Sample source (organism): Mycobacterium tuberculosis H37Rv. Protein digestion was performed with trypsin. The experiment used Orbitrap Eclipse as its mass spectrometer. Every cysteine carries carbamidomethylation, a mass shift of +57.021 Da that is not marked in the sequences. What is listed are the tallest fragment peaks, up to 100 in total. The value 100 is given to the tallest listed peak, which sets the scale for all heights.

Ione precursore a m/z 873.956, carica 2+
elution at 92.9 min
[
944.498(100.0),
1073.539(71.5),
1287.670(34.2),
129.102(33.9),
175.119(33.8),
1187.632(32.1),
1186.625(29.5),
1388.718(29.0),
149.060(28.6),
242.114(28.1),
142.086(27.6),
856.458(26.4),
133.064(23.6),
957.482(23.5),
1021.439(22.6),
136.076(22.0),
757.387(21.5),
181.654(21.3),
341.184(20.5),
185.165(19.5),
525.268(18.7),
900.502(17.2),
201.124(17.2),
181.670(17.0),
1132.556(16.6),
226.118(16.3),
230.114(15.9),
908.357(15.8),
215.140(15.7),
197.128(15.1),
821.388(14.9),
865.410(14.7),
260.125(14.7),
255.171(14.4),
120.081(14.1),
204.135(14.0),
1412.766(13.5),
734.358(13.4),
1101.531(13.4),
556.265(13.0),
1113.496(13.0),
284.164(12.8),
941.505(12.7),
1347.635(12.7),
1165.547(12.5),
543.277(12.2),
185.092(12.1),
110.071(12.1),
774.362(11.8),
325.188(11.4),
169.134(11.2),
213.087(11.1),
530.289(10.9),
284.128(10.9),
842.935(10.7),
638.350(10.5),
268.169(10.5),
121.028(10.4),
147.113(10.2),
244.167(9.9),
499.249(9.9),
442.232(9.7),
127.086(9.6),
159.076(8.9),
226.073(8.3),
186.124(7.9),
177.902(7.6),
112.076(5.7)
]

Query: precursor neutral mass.
The calculation (m/z − 1.00728) × 2 returns 1745.897 Da.

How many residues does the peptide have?
17 residues.

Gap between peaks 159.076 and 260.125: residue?
Difference 101.049, in line with threonine (T) (residue mass 101.048).

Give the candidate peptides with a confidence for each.
SATVTTIEPLTGWTGGR
Reliability: 0.99

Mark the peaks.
{"159.076": "b2", "175.119": "y1", "242.114": "b3-H2O", "260.125": "b3", "341.184": "b4-H2O", "442.232": "b5-H2O", "543.277": "b6-H2O", "734.358": "y7", "944.498": "y9", "1073.539": "y10", "1186.625": "y11", "1187.632": "y11 isotope", "1287.670": "y12", "1388.718": "y13"}

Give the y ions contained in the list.
y1, y7, y9, y10, y11, y12 and y13.

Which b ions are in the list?
b2 and b3.

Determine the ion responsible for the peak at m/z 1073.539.
m/z 1073.539, ion y10, the last 10 residues (EPLTGWTGGR), charge 1+.